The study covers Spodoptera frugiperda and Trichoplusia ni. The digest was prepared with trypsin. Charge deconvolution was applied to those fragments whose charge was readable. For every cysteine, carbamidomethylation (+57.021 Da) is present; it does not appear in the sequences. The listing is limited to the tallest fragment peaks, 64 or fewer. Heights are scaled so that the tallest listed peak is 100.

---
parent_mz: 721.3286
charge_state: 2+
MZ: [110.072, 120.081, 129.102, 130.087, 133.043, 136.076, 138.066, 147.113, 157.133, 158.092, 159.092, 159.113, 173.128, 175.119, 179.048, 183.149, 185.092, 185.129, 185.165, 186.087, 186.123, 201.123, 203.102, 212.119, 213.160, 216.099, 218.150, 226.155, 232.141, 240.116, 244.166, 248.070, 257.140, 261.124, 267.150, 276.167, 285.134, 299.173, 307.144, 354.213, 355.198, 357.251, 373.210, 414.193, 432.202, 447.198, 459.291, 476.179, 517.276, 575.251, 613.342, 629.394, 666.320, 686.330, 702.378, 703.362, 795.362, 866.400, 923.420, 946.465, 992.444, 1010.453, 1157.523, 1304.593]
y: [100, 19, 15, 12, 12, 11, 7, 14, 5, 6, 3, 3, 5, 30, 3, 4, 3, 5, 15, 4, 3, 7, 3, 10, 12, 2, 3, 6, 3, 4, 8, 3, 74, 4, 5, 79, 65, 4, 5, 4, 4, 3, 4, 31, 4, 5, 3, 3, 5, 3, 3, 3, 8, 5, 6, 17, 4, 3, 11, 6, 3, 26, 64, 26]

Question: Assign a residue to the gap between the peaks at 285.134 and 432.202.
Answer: The distance between the peaks is 147.068, which fits the residue mass of phenylalanine (F), 147.068.

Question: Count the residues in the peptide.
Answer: A total of 12 residues.

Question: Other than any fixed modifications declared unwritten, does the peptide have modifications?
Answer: No modification to report.

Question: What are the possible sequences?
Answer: HFFSGAEQFDTR
Conf.: secure
Other possibilities: n/a

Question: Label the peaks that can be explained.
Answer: 110.072 -> immonium H; 120.081 -> immonium F; 158.092 -> y1-NH3; 175.119 -> y1; 216.099 -> SGA internal; 257.140 -> a2; 276.167 -> y2; 285.134 -> b2; 414.193 -> b3-H2O; 432.202 -> b3; 666.320 -> y5; 795.362 -> y6; 866.400 -> y7; 923.420 -> y8; 992.444 -> y9-H2O; 1010.453 -> y9; 1157.523 -> y10; 1304.593 -> y11

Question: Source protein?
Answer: Uncharacterized protein LOC118268902 (LOC118268902, A0A9R0D4F6, Spodoptera frugiperda), residues 217 to 228 (other genes whose proteins hold it: 1).

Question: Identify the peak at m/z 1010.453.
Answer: m/z 1010.453 is identified as y9, representing the last 9 residues (SGAEQFDTR), charge 1+.

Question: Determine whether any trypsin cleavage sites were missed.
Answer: No missed sites.